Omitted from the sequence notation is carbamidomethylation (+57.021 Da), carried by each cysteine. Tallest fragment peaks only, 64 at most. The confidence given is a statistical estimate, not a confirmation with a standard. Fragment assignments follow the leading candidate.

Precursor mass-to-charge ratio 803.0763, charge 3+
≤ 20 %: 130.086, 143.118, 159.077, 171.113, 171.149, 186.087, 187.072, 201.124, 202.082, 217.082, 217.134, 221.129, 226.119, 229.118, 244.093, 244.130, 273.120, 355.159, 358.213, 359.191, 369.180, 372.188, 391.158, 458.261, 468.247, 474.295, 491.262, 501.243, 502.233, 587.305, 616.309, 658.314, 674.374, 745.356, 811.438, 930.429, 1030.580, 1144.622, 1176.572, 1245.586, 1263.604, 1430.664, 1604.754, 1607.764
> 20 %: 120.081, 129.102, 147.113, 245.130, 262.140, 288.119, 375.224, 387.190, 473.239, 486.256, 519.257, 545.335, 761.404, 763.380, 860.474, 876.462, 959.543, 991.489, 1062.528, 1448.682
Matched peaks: immonium F (120.08); y1-H2O+ (129.10); y1-NH3+ (130.09); internal AV-CO (143.12); y1+ (147.11); internal DA-CO (159.08); internal AV (171.11); internal AN (186.09); internal DA (187.07); internal LD-CO (201.12); internal NS (202.08); internal SE (217.08); internal FP-CO (217.13); b2-H2O+ (226.12); internal LD (229.12); internal DQ (244.09); b2+ (244.13); internal FP (245.13); y2+ (262.14); internal ANS (273.12); internal SEA (288.12); b3-NH3+ (355.16); internal PFL (358.21); b3+ (372.19); y3+ (375.22); internal VSEA (387.19); internal PFLD (473.24); y4+ (474.30); a4+ (491.26); b4-H2O+ (501.24); b4-NH3+ (502.23); b4+ (519.26); y5+ (545.34); b5+ (616.31); y6+ (674.37); y7+ (761.40); b6+ (763.38); y8+ (860.47); b7+ (876.46); y9+ (959.54); b8+ (991.49); y10+ (1030.58); b9+ (1062.53); y11+ (1144.62); b10+ (1176.57); b11-H2O+ (1245.59); b11+ (1263.60); b13-H2O+ (1430.66); b13+ (1448.68)
Shortlist:
* KDQFPFLDANSNAVVSEAVIDK 99%
PTMs: none | Formula: C107H167N27O36 | Precursor mass error: +0.2 ppm | Intensity explained: 86% | Bond coverage: 20 of 21 | Observed mass: 2406.207 Da | Residues whose order the peaks leave open: K1-D2

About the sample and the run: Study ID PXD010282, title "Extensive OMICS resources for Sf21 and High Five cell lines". Species listed for the study: Spodoptera frugiperda and Trichoplusia ni. Conditions of this sample: strain: Sf21; material: cells; extract: tryptic peptides, high pH reversed-phase prefractionated; method: MaxQuant Andromeda peak list, HCD FTMS. Proteolytic enzyme: trypsin. Charge deconvolution was applied to those fragments whose charge was readable.